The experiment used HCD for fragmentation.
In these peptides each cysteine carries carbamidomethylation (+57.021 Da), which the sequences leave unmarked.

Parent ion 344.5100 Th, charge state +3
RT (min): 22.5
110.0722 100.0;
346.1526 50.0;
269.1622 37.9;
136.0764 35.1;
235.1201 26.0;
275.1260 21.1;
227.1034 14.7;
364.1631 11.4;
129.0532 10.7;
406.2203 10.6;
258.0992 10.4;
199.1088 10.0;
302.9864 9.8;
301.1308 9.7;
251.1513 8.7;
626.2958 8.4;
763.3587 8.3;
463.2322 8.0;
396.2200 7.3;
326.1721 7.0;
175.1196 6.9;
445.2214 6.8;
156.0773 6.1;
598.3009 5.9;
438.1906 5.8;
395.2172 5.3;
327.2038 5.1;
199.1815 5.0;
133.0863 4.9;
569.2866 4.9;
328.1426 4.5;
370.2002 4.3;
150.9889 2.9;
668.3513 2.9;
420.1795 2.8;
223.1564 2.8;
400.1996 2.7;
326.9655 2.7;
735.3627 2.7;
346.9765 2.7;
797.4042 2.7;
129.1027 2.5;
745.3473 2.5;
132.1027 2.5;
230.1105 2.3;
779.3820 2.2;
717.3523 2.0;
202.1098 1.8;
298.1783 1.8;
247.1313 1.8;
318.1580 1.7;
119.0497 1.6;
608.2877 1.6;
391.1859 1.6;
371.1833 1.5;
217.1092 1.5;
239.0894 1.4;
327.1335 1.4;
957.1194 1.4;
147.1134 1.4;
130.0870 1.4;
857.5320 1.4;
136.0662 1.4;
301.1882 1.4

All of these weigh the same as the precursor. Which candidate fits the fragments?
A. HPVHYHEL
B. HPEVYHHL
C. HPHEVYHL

Choice B (HPEVYHHL).

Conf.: 90%
Matched peaks: 110.0722: immonium H, 132.1027: y1, 136.0764: immonium Y, 199.1088: internal-PE-CO, 217.1092: b2-H2O, 227.1034: internal-PE, 235.1201: b2, 247.1313: internal-HH-CO, 251.1513: y2-H2O, 269.1622: y2, 275.1260: internal-HH, 301.1308: internal-YH, 326.1721: internal-PEV, 346.1526: b3-H2O, 364.1631: b3, 400.1996: internal-VYH, 406.2203: y3, 438.1906: internal-YHH, 445.2214: b4-H2O, 463.2322: b4, 569.2866: y4, 598.3009: a5, 608.2877: b5-H2O, 626.2958: b5, 668.3513: y5, 735.3627: a6, 745.3473: b6-H2O, 763.3587: b6, 779.3820: y6-H2O, 797.4042: y6